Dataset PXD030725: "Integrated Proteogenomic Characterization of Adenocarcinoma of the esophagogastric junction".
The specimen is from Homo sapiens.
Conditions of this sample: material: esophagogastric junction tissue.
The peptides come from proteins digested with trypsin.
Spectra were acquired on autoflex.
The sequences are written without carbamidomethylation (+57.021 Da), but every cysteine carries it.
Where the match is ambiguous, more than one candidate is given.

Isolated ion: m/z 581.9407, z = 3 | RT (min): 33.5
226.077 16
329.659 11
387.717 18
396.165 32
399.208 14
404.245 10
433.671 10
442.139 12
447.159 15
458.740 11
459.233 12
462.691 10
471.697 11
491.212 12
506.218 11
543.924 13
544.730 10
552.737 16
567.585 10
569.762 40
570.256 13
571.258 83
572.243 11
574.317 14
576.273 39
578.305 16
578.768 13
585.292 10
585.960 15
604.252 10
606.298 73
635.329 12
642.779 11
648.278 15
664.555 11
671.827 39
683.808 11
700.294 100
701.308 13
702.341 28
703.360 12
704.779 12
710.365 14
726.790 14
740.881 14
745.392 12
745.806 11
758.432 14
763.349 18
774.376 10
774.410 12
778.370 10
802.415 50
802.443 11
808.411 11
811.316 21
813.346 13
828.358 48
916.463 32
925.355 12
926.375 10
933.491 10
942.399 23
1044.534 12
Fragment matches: y3 399.208 | y5 571.258 | y6 700.294 | y7 828.358 | y8 942.399 | y8^2 471.697 | y10^2 569.762 | b3 396.165 | b5 606.298 | b6 703.360 | b7 802.415 | b8 916.463 | b8^2 458.740 | b9 1044.534 | y7-NH3 811.316 | y8-NH3 925.355 | y8-H2O^2 462.691 | b10-NH3^2 578.768 | a5 578.305 | precursor-NH3^3 576.273
Assignment: [Gln->pyro-Glu]-QFHPLPVNQEGDSHR
Match confidence: 0.99
Runners-up: none close
Formula: C76H110N24O24
Calculated mass: 1742.8125 Da
Precursor mass error: -7.0 ppm
Explained intensity: 53%
Protein match: FGGY carbohydrate kinase domain-containing protein (FGGY, Q96C11)
Residues: 95-109
Species: Homo sapiens
Precursor neutral mass: 1742.800 Da
Order taken from the database: Q1-H3, P4-L5, G11-D12, S13-R15